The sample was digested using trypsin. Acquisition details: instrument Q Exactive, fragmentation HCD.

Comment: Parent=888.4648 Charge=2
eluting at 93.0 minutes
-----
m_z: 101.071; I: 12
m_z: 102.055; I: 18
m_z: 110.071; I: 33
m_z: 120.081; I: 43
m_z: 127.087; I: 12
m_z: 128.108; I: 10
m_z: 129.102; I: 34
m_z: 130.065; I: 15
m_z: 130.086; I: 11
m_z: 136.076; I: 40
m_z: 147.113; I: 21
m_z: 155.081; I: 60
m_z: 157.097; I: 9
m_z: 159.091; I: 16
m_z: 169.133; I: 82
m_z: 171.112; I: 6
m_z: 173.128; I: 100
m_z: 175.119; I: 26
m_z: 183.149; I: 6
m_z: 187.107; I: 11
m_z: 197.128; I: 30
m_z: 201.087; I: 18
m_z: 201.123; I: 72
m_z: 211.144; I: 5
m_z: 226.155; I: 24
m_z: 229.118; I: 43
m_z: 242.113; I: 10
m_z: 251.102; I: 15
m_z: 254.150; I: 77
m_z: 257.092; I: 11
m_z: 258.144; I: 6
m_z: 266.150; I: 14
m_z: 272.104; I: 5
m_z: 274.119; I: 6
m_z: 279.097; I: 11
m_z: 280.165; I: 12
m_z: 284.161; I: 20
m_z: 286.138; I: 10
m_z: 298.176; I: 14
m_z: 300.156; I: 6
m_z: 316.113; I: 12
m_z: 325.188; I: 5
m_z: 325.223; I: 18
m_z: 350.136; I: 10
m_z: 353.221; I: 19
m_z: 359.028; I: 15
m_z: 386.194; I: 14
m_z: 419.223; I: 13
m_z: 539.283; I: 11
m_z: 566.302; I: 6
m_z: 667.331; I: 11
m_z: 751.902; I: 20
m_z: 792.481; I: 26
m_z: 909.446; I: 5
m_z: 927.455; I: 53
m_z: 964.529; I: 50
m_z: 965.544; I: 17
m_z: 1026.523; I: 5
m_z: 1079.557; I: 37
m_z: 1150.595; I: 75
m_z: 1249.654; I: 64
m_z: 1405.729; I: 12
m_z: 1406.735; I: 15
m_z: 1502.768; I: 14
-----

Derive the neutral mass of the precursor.
The value is 1774.915 Da, the product of (m/z − 1.00728) and 2.

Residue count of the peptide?
A total of 16 residues.

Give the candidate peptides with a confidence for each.
WSPGVVADGDLLMFLR
P(correct): 0.99

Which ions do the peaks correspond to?
| m/z | ion |
|---|---|
| 120.081 | F immonium |
| 159.091 | W immonium |
| 175.119 | y1 |
| 242.113 | internal-SPG |
| 254.150 | internal-PGV |
| 274.119 | b2 |
| 286.138 | internal-VAD |
| 353.221 | internal-PGVV |
| 539.283 | internal-PGVVAD |
| 751.902 | y14²⁺ |
| 792.481 | y6 |
| 964.529 | y8 |
| 1079.557 | y9 |
| 1150.595 | y10 |
| 1249.654 | y11 |

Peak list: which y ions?
y1, y6, y8, y9, y10, y11 and y14.

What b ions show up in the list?
b2.